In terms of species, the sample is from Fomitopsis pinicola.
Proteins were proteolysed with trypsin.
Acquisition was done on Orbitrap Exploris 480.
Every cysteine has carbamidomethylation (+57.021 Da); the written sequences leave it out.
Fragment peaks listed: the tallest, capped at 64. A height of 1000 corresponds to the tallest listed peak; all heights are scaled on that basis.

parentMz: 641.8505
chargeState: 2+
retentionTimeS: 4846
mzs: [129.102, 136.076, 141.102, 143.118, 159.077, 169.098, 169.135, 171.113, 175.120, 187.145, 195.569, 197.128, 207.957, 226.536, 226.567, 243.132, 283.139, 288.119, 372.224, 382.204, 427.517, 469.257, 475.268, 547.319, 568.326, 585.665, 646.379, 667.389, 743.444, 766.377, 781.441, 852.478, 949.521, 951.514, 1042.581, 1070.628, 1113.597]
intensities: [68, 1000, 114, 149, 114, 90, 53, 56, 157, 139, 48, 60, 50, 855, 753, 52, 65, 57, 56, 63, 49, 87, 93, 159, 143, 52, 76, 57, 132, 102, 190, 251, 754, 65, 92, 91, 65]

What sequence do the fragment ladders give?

The neutral mass of the precursor (m/z 641.8505, 2+) is 1281.686 Da.

y ions, from the C-terminus, starting at water plus a proton (19.018):
y1 175.120: +156.102 = R
y3 469.257: +294.137 = a mass that would fit F + F
y4 568.326: +99.069 = V
y5 667.389: +99.063 = V
y6 781.441: +114.052 = N
y7 852.478: +71.037 = A
y8 949.521: +97.043 = P
From the final y ion to the whole peptide (MH+): 333.17 = a gap (residues unknown)

Together the steps give [333.17 Da]PANVV[294.137 Da]R, with each open stretch written as its mass.

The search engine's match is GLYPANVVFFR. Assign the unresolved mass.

333.17 Da is GLY, whose residues add up to 333.169.
294.137 Da is FF, whose residues add up to 294.137.
Its calculated mass is 1281.687 Da, and the precursor gives 1281.686.

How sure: confident
Matched peaks: [(136.08, "immonium Y"), (949.52, "y8"), (852.48, "y7"), (781.44, "y6"), (175.12, "y1"), (143.12, "a2"), (568.33, "y4"), (141.10, "int(PA-CO)"), (475.27, "y8++"), (169.10, "int(PA)"), (469.26, "y3"), (283.14, "int(PAN)"), (667.39, "y5"), (171.11, "b2")]
Likely also present: TGELLDHILGEPVSATLR (3+), giving b2 159.08, b3 288.12, y5 547.32, y7 743.44, b7 766.38